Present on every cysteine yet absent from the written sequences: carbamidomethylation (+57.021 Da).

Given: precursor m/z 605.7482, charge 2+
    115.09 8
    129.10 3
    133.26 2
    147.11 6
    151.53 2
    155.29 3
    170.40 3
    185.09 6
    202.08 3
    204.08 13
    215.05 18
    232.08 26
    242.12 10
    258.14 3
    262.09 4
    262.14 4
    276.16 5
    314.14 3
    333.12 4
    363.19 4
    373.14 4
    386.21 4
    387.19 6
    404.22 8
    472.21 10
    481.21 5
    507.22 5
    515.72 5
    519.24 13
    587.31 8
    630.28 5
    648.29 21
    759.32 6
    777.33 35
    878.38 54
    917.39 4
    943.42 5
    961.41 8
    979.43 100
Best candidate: ACTTEEDQEK (0.99)
Chemical formula: C46H75N13O23S
Mass error: -0.1 ppm
Share of listed intensity explained: 76%
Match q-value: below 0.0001
Organism: Homo sapiens
Neutral mass: 1209.482 Da
Peak labels: 979.43 y8, 878.38 y7, 777.33 y6, 232.08 b2, 648.29 y5, 519.24 y4, 204.08 a2, 404.22 y3, 961.41 y8-H2O, 387.19 y3-NH3, 759.32 y6-H2O, 147.11 y1, 276.16 y2, 630.28 y5-H2O, 481.21 y8-H2O++, 386.21 y3-H2O, 262.09 int(CT), 333.12 b3, 373.14 int(EDQ), 258.14 y2-H2O, 129.10 y1-H2O

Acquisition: Origin (species): Homo sapiens. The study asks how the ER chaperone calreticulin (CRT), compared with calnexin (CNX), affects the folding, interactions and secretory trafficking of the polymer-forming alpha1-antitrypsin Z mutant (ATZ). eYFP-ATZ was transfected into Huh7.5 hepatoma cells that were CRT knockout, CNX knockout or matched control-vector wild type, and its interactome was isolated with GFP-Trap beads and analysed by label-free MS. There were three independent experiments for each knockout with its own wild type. Conditions of this sample: strain: Huh7.5; material: hepatoma cells; treatment: transfected with eYFP-ATZ; extract: GFP-Trap pull-down of eYFP-ATZ. Proteins were proteolysed with trypsin. The data were collected using HCD fragmentation.